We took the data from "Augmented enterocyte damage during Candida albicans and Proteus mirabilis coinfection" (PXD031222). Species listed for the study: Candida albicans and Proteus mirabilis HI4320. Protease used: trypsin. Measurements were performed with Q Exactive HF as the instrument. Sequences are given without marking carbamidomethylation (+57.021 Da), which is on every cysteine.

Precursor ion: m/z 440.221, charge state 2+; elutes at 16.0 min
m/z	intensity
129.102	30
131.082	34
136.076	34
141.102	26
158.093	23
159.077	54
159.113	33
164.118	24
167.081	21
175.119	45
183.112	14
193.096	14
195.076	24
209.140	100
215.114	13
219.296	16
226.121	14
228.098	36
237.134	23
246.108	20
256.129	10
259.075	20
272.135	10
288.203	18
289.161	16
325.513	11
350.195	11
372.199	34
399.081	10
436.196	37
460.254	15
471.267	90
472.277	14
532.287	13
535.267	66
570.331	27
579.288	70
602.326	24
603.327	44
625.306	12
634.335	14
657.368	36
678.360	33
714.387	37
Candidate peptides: {"TGSVVM(+15.99)NR": 0.99}
Mods: oxidation on M6
Share of listed intensity explained: 46%
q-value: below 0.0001
Source protein: Flagellar P-ring protein (flgI, B4EYN2)
Taxon: Proteus mirabilis
Observed mass: 878.427 Da
Fragment matches: 471.267 = y4-64; 535.267 = y4; 159.077 = b2; 175.119 = y1; 436.196 = y3; 714.387 = y7-64; 657.368 = y6-64; 228.098 = b3-18; 372.199 = y3-64; 131.082 = a2; 570.331 = y5-64; 158.093 = y1-17; 246.108 = b3; 289.161 = y2; 634.335 = y5; 272.135 = y2-17